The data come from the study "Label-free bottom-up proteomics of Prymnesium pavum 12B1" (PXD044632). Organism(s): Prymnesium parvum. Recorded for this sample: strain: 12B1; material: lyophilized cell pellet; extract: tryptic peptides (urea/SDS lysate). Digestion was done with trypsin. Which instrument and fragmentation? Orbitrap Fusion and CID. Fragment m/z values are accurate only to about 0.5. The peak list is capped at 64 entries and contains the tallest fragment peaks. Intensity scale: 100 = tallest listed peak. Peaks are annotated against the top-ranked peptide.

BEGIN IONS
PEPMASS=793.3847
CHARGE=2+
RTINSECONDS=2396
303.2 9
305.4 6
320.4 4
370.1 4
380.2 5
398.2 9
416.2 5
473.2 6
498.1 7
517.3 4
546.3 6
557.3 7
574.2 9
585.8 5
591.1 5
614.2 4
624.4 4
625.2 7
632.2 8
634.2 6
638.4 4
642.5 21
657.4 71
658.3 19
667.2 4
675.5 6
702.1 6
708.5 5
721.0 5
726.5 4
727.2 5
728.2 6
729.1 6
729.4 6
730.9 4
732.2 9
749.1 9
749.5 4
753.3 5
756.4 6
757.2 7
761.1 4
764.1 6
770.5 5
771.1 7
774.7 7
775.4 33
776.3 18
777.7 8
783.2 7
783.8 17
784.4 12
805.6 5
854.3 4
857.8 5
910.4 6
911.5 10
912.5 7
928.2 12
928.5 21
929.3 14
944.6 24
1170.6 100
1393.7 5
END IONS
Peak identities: 398.2 [b4-H2O]; 416.2 [b4]; 517.3 [y4]; 585.8 [y10^2+]; 614.2 [a6]; 624.4 [b6-H2O]; 625.2 [b6-NH3]; 642.5 [b6]; 732.2 [y6]; 784.4 [parent-H2O^2+]; 854.3 [b8]; 944.6 [y8]; 1170.6 [y10]
ID: LSSQPEPDQSEQLK
Assignment confidence: very likely
Also possible: nothing close
Molecular formula: C66H108N18O27
Monoisotopic mass: 1584.7631 Da
Precursor mass error: -5.2 ppm
Bond coverage: 4 of 13
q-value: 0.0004
Organism: Prymnesium parvum
Measured neutral mass: 1584.755 Da
Stretches of unproven order: L1-Q4, P5-E6, P7-D8, Q9-S10, E11-K14